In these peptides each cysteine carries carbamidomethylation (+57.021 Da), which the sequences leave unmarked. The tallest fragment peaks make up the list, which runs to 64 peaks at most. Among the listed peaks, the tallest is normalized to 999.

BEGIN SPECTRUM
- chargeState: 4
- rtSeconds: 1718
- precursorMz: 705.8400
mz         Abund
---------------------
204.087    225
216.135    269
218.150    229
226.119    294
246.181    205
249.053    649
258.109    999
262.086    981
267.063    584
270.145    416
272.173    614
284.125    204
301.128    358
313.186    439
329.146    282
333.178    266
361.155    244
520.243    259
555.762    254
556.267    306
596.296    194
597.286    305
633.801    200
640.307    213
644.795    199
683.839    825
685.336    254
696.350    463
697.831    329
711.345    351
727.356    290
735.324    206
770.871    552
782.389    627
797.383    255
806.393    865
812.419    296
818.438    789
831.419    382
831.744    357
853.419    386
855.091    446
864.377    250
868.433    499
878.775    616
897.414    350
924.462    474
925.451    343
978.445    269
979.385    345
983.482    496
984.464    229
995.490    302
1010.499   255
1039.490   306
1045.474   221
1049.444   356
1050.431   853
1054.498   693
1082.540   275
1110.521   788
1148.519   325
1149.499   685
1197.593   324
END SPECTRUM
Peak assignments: 246.181 [y2], 258.109 [b3], 284.125 [int PGE], 313.186 [int PSK], 329.146 [b4], 333.178 [y6-18^2], 520.243 [b11^2], 555.762 [b12^2], 556.267 [b12^2 M+1], 596.296 [b13-18^2], 683.839 [y13^2], 685.336 [b7], 727.356 [y14^2], 770.871 [y15^2], 782.389 [b8], 797.383 [y16-18^2], 806.393 [y16^2], 831.419 [y25^3], 855.091 [y26^3], 868.433 [y8], 878.775 [y27^3], 1039.490 [b11], 1054.498 [y10], 1110.521 [b12]
Best hit: GEAAAERPGEAAVASSPSKAN[+0.9840]GQENGHVK - 0.85
Mods: deamidation on N21; Chemical formula: C115H186N38O45; Calculated monoisotopic mass: 2819.3434 Da; Explained intensity: 41%; Bond coverage: 14 of 28; Protein's organism: Homo sapiens; Neutral mass: 2819.331 Da

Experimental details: Species sampled: Homo sapiens. The sample: material: colon mucosa biopsy (sigmoid); clinical group: healthy control; method: nanoLC C18, Q Exactive Plus, positive DDA, label-free. The protein sample was treated with trypsin for digestion. MS/MS fragmentation: HCD.